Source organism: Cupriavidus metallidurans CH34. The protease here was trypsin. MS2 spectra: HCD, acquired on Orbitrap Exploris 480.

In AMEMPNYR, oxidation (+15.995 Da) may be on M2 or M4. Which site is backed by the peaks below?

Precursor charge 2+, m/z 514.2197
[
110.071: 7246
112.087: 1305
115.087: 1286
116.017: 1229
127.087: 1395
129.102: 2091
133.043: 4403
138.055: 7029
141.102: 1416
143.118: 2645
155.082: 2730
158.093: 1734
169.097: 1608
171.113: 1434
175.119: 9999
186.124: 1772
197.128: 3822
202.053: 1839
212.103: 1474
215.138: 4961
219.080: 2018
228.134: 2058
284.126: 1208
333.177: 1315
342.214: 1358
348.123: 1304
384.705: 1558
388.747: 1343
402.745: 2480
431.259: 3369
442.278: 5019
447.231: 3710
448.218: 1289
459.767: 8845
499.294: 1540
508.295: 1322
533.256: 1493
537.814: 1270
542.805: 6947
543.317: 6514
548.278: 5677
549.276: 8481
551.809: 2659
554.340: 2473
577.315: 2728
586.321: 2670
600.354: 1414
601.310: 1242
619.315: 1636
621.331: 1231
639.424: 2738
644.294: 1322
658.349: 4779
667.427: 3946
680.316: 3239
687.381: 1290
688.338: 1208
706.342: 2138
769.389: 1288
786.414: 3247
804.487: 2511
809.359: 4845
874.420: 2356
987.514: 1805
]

A fit to b2 at 219.080, y5 at 680.316 and y6 at 809.359 is obtained with M2 and not with M4. AM[Oxidation]EMPNYR, with M2 as the site.

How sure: 0.99
Peak labels: y1 +R 175.119, y4 +PNY 549.276, y5 +M 680.316, y6 +E 809.359, b2 +AM[Oxidation] 219.080, b3 +E 348.123, y1-17 158.093, b2-64 155.082, b3-64 284.126, immonium R-17 112.087
Another precursor seems to contribute: RVLGQLHGGPSSC[Carbamidomethyl]SATGTNR, charge 4, m/z 514.51; its peaks: y4 447.231, y5 548.278, b5 554.340, y6 619.315, b6 667.427, y7 706.342, b7 804.487